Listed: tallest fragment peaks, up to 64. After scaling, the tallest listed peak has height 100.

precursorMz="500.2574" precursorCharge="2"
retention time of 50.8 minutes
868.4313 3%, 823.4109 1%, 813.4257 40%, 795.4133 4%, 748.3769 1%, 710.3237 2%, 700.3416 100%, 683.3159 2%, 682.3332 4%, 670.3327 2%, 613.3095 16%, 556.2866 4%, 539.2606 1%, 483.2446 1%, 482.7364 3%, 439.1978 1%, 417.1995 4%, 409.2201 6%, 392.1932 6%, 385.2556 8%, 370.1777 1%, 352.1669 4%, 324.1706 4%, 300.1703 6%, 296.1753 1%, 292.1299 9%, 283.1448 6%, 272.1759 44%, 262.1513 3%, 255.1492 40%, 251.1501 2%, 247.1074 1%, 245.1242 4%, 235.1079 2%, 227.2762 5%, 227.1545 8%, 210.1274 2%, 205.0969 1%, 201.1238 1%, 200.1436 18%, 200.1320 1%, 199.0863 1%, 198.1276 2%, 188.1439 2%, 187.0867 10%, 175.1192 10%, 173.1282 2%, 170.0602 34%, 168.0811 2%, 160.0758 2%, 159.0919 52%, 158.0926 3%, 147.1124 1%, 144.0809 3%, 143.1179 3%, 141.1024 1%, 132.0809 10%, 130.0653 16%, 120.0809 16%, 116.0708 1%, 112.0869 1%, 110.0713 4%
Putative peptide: WLSGFFSR
Confidence in the match: near certain, 99%
Mods: none; Formula: C49H66N12O11; Monoisotopic mass: 998.4974 Da; Error: +2.8 ppm; Cleavages seen: 7 of 7; Stretches of unproven order: none
Fragment ions:
mz,ion
175.1192,y1 +R
262.1513,y2 +S
409.2201,y3 +F
556.2866,y4 +F
613.3095,y5 +G
700.3416,y6 +S
813.4257,y7 +L
300.1703,b2 +WL
158.0926,y1-NH3
245.1242,y2-NH3
392.1932,y3-NH3
539.2606,y4-NH3
682.3332,y6-H2O
683.3159,y6-NH3
795.4133,y7-H2O
272.1759,a2
173.1282,internal LS-CO
201.1238,internal LS
205.0969,internal GF
235.1079,internal FS
292.1299,internal SGF
352.1669,internal GFF
439.1978,internal SGFF
112.0869,R-NH3 immonium
120.0809,F immonium
159.0919,W immonium

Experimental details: The digestion used trypsin. Fragmentation by HCD.